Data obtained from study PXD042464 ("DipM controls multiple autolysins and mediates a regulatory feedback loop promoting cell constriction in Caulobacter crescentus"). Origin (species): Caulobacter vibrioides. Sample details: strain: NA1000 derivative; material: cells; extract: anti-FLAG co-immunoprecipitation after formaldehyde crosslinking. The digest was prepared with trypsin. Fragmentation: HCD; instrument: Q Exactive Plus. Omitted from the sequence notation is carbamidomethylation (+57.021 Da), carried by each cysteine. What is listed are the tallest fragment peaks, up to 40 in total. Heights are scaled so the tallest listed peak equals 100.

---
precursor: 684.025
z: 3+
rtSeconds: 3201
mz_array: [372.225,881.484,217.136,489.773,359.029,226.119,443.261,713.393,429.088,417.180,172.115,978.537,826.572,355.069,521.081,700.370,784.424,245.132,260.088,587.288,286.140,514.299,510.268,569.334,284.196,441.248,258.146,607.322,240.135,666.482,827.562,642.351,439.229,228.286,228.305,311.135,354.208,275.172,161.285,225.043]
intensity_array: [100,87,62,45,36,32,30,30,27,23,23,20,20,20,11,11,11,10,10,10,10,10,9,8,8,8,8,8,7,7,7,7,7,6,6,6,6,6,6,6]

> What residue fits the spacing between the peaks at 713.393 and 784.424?
The residue matching the gap of 71.031 is alanine (A), residue mass 71.037.

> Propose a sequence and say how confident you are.
MIGDLGLLSDGPPAAQAAPQK (confidence 99%)

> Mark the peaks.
{"y2 +QK": 275.17, "y3 +P": 372.23, "y4 +A": 443.26, "y5 +A": 514.30, "y6 +Q": 642.35, "y7 +A": 713.39, "y8 +A": 784.42, "y9 +P": 881.48, "y9^2+": 441.25, "y10 +P": 978.54, "y10^2+": 489.77, "b2 +MI": 245.13, "b4 +GD": 417.18, "b6 +LG": 587.29, "b7 +L": 700.37, "y2-17": 258.15, "a2": 217.14, "internal PQ": 226.12, "internal PAA": 240.14, "internal SDG": 260.09, "internal LGL": 284.20, "internal IGD": 286.14, "internal PAAQA": 439.23, "internal PAAQAA": 510.27}

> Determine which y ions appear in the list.
y2, y3, y4, y5, y6, y7, y8, y9 and y10.